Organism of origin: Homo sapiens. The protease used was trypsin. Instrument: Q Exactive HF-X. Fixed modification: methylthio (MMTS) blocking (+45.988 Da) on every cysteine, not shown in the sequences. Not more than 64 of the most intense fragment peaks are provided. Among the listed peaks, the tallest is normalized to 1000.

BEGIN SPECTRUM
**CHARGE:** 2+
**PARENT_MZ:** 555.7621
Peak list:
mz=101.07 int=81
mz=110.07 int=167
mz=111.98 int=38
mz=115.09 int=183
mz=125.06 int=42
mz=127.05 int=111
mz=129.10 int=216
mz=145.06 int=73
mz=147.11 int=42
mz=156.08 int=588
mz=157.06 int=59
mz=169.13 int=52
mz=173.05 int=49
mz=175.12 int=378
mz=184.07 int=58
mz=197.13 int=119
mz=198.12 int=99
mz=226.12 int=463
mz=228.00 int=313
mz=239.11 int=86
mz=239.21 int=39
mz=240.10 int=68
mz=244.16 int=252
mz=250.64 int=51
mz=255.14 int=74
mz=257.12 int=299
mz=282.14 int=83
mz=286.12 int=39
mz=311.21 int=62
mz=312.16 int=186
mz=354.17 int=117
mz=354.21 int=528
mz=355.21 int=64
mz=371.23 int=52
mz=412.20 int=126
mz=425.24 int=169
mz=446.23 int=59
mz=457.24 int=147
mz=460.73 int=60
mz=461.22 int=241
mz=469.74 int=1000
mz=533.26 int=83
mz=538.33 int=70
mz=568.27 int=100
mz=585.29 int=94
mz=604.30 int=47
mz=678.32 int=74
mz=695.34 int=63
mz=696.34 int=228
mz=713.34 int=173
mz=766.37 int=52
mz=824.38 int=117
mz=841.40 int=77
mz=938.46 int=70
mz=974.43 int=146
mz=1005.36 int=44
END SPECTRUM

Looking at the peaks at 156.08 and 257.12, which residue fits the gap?
Observed difference: 101.04. Matching residue: threonine (T). Residue mass: 101.05.

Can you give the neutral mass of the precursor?
It is 1109.510 Da, since (m/z − 1.00728) × 2 gives that value.

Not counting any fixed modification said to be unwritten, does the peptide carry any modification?
No modification to report.

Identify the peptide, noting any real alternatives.
GDPQQQSITH
Est. probability: 99%
Other contenders: n/a

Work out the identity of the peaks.
y_1: 156.08
y_2: 257.12
y_4: 457.24
y_5: 585.29
y_6: 713.34
y_7: 841.40
y_8: 938.46
y_8(2+): 469.74
b_2: 173.05
y_2-H2O: 239.11
y_5-NH3: 568.27
y_6-H2O: 695.34
y_6-NH3: 696.34
y_7-NH3: 824.38
y_7-H2O(2+): 412.20
y_8-H2O(2+): 460.73
y_8-NH3(2+): 461.22
a_2: 145.06
internal PQ-CO: 198.12
internal PQ: 226.12
internal PQQ: 354.17
immonium Q: 101.07
immonium H: 110.07

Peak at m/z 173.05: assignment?
At m/z 173.05 the ion is b_2, which denotes the first 2 residues (GD), charge 1+.

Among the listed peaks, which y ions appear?
y1, y2, y4, y5, y6, y7 and y8.

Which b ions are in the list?
b2.